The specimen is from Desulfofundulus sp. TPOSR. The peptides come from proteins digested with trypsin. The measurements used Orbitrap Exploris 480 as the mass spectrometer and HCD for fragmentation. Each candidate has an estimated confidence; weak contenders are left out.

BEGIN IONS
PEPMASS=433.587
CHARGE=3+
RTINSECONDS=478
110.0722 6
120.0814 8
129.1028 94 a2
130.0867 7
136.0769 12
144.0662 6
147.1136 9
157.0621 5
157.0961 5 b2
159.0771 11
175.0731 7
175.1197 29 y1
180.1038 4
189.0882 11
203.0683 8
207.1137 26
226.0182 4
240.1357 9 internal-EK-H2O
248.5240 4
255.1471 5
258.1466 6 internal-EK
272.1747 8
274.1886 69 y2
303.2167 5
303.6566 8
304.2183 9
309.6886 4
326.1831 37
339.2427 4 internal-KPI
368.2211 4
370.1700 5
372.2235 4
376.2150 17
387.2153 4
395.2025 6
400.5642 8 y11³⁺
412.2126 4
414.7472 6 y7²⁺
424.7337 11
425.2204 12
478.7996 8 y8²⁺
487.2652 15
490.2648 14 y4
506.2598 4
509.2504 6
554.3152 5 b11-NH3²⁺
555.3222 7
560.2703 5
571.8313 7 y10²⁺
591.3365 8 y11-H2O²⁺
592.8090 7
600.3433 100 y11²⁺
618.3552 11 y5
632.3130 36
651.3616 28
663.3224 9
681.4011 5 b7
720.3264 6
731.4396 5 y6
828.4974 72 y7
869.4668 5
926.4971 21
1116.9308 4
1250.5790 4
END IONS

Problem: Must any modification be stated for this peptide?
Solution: No reportable modification.

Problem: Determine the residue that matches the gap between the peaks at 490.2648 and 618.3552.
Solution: The difference is 128.0904, which corresponds to lysine (K), residue mass 128.0950.

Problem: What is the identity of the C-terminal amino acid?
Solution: R (arginine).

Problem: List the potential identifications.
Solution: {"VGGEKPIKTDVR": "high"}